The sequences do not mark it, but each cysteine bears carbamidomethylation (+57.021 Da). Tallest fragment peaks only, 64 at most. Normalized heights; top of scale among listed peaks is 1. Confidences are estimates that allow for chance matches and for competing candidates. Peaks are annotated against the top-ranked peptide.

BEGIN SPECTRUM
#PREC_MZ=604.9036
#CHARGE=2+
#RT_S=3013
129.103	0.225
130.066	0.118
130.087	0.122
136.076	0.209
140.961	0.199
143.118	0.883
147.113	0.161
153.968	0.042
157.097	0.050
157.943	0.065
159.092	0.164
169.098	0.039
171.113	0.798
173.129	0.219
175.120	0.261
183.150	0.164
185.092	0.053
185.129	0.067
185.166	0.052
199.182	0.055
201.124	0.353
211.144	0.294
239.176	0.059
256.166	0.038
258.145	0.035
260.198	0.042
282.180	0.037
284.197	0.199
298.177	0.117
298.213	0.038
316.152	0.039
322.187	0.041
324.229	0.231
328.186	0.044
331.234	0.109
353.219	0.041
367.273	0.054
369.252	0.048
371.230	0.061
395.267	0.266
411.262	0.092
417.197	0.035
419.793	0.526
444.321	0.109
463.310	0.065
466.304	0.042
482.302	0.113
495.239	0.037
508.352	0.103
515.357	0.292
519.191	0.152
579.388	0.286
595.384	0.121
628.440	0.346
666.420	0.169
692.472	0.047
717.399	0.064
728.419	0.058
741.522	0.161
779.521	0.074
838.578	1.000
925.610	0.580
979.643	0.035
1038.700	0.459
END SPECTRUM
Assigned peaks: 838.578 (y8), 143.118 (a2), 171.113 (b2), 925.610 (y9), 419.793 (y8++), 1038.700 (y10), 201.124 (LS internal), 628.440 (y6), 211.144 (PL internal), 515.357 (y5), 579.388 (PLIAIA internal), 395.267 (PLIA internal), 324.229 (PLI internal), 129.103 (y1-H2O), 173.129 (LS-CO internal), 284.197 (b3), 183.150 (PL-CO internal), 741.522 (y7), 147.113 (y1), 130.087 (y1-NH3), 298.177 (LSP internal), 331.234 (y3), 444.321 (y4), 508.352 (PLIAI internal), 411.262 (LSPL internal), 185.129 (IA internal), 463.310 (y9++), 371.230 (b4), 185.092 (SP internal), 157.097 (SP-CO internal), 369.252 (IAIA internal), 260.198 (y2), 353.219 (b4-H2O), 256.166 (AIA internal), 298.213 (LIA internal)
Best hit: AVLSPLIAIALK, 0.99
Modifications: none; Formula: C58H105N13O14; Share of listed intensity explained: 78%; Bonds covered: 10 of 11; Source protein: Phosphoglucomutase-like protein 5 (PGM5, Q15124); Residues: 539-550; Taxon: Homo sapiens; Neutral mass: 1207.793 Da; Peptide ends: one end was not made by the enzyme

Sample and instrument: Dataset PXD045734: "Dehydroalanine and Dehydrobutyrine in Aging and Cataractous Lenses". The sample was obtained from Homo sapiens. The protein sample was treated with trypsin for digestion. Run on Q Exactive, fragmented with HCD.